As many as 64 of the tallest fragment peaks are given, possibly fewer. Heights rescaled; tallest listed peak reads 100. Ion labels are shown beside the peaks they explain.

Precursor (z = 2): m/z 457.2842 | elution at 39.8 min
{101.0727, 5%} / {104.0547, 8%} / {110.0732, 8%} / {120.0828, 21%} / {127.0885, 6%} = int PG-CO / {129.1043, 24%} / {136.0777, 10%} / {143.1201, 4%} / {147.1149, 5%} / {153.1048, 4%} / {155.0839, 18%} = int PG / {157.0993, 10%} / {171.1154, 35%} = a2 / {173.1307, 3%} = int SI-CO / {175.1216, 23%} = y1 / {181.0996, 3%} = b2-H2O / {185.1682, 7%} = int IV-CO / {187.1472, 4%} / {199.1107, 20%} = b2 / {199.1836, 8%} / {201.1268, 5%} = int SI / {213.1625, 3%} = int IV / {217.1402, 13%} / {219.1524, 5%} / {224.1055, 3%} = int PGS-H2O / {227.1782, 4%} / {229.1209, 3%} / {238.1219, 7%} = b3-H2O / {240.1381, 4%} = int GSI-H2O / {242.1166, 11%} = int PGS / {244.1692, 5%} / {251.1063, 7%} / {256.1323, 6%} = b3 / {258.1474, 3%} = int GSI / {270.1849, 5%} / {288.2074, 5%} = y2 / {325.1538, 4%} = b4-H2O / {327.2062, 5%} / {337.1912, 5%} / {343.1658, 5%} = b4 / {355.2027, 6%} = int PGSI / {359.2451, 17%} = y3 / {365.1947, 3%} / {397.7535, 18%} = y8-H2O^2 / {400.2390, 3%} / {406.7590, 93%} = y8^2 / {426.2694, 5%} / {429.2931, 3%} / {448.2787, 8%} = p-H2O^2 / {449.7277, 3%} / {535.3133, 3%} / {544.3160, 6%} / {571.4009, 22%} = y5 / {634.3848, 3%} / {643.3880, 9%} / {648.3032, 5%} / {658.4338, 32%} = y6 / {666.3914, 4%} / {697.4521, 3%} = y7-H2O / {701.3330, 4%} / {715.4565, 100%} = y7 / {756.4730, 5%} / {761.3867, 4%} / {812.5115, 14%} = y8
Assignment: TPGSIVAIR (confidence 0.99)
Error: +15.9 ppm; Matched intensity: 68%; Backbone bonds with an ion: 7 of 8; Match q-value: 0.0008; Observed mass: 912.554 Da

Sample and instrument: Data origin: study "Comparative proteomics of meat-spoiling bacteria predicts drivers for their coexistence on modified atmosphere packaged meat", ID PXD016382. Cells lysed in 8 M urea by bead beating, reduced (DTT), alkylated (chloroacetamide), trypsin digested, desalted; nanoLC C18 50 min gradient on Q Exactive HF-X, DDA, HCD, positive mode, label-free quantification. Recorded for this sample: material: bacterial cells; medium: meat simulation medium; time: exponential growth phase. enzyme=trypsin. Mass spectrometer: Q Exactive HF-X. Fragmentation method: HCD.